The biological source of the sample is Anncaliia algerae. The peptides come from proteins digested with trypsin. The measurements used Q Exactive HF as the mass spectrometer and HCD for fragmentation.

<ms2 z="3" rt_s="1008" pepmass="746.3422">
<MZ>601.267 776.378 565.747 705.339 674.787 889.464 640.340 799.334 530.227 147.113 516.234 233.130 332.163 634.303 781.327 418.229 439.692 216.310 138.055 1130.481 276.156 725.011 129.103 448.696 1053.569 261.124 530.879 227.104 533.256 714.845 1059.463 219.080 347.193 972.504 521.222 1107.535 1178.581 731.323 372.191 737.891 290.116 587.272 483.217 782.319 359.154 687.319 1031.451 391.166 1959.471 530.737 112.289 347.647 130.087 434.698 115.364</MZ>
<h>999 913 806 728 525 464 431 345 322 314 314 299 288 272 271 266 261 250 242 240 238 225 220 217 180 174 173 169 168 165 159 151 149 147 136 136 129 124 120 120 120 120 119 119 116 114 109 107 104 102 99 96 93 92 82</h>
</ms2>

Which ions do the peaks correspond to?
147.11: y_1 +K; 276.16: y_2 +E; 347.19: y_3 +A; 418.23: y_4 +A; 533.26: y_5 +D; 634.30: y_6 +T; 705.34: y_7 +A; 776.38: y_8 +A; 889.46: y_9 +L; 1107.54: y_11 +AM(ox); 1178.58: y_12 +A; 799.33: b_7; 448.70: b_8++ +P; 530.23: b_9++ +Y; 1130.48: b_10 +A; 565.75: b_10++; 601.27: b_11++ +A; 674.79: b_12++ +M(ox); 731.32: b_13++ +L; 129.10: y_1-H2O; 130.09: y_1-NH3; 516.23: y_5-NH3; 972.50: y_10-CH4SO; 347.65: b_6-H2O++; 781.33: b_7-H2O; 391.17: b_7-H2O++; 439.69: b_8-H2O++; 521.22: b_9-H2O++; 725.01: prec-CH4SO+++; 219.08: int AM(ox); 233.13: int PY-CO; 261.12: int PY; 290.12: int AAM(ox); 332.16: int PYA; 359.15: int AATD

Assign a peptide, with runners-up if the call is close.
SHRDESSPYAAM(ox)LAATDAAEK [high, 99%]

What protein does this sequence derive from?
40S ribosomal protein S14 (H312_03417, A0A059EWV8), residues 49 to 69.